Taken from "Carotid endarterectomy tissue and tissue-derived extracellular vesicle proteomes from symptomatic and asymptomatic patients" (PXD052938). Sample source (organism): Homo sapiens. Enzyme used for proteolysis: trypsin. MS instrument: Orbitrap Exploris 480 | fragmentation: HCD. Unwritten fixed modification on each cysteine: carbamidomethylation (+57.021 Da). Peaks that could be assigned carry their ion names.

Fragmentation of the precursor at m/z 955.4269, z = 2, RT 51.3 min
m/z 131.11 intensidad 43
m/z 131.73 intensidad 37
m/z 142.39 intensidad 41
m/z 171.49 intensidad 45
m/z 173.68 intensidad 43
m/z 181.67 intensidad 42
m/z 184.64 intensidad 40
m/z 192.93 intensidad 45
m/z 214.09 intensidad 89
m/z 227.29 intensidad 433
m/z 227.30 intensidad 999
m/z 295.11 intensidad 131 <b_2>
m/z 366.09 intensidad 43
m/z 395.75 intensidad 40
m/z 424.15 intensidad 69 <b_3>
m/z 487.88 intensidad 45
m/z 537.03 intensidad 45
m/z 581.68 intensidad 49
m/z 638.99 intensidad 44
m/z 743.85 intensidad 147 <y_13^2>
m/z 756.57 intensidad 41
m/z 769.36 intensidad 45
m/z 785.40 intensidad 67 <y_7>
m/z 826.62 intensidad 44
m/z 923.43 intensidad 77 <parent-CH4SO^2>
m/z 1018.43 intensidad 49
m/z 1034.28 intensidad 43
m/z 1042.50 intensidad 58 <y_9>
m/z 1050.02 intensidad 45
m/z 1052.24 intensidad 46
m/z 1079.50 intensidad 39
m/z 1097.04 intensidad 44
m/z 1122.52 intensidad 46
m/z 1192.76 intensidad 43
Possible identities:
#1 FM(+15.99)EPVTM(+15.99)QESGTFAFR, fairly confident, 90%
Theoretical neutral mass: 1908.8386 Da | Explained intensity: 17% | Bond coverage: 4 of 15 | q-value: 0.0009 | Protein: Plexin-B2 (PLXNB2, O15031) | Position in protein: 709-724 | Observed mass: 1908.839 Da